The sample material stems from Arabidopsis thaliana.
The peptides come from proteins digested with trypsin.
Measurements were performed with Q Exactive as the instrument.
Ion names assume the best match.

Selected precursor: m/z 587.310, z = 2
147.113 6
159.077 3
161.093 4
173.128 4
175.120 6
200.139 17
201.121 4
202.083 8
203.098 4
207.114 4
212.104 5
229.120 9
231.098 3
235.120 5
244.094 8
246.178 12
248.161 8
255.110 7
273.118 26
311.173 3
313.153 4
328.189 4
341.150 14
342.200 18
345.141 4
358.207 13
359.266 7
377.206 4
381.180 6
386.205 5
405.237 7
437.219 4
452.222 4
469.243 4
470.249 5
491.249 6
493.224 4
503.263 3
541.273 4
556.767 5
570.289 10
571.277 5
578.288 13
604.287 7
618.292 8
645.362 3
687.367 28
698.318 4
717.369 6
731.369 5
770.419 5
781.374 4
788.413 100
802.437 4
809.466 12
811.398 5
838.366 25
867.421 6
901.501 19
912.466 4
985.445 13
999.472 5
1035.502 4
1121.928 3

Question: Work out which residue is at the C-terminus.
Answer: The residue is lysine (K).

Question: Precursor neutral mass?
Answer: The m/z less the proton mass (1.00728), all multiplied by 2, is 1172.605 Da.

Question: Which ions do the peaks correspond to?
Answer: 147.113: y1 +K | 248.161: y2 +T | 377.206: y3 +E | 491.249: y4 +N | 687.367: y6 +VP | 788.413: y7 +T | 901.501: y8 +I | 159.077: b2 +AS | 273.118: b3 +N | 386.205: b4 +I | 570.289: y5-H2O | 571.277: y5-NH3 | 255.110: b3-H2O | 469.243: b5-H2O | 358.207: a4 | 202.083: int(SN) | 212.104: int(PN) | 231.098: int(ET) | 244.094: int(NE) | 311.173: int(VPN) | 341.150: int(PNE) | 345.141: int(NET)

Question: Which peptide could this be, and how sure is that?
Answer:
- ASNITVPNETK - very strong, 99%

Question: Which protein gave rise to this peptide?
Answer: GBF-interacting protein 1-like (GIP1L, A4FVR1), residues 128 to 138 (other genes whose proteins hold it: 3).

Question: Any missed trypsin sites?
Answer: Zero missed sites.